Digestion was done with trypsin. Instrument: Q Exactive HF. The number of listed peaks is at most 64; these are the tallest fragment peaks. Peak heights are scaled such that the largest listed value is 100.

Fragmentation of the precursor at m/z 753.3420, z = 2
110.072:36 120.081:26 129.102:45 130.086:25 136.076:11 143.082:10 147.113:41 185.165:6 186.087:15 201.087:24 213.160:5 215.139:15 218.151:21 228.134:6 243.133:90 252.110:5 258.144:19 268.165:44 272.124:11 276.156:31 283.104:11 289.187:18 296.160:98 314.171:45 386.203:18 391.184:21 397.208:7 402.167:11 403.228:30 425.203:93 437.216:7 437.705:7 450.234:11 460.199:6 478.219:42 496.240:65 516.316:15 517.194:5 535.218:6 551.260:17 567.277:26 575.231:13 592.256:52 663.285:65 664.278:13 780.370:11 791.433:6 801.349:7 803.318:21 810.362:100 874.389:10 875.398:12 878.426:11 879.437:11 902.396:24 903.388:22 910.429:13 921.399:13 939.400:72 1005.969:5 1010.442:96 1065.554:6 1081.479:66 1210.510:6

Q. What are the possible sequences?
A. [-17.0265]-QALEAAEFANSDEK
Certainty: 0.99
Lower-ranked matches: -

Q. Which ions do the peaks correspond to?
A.
810.362  y7+
296.160  b3+
1010.442  y9+
425.203  b4+
243.133  int. LE
939.400  y8+
1081.479  y10+
496.240  b5+
592.256  y5+
129.102  y1-H2O+
314.171  int. ALE
268.165  a3+
478.219  y4+
147.113  y1+
276.156  y2+
567.277  b6+
120.081  immonium F
130.086  y1-NH3+
201.087  int. EA
391.184  y3+
258.144  y2-H2O+
215.139  int. LE-CO
186.087  int. AN
575.231  y5-NH3+
921.399  y8-H2O+
272.124  int. EAA
143.082  int. AA
397.208  a4+
460.199  y4-H2O+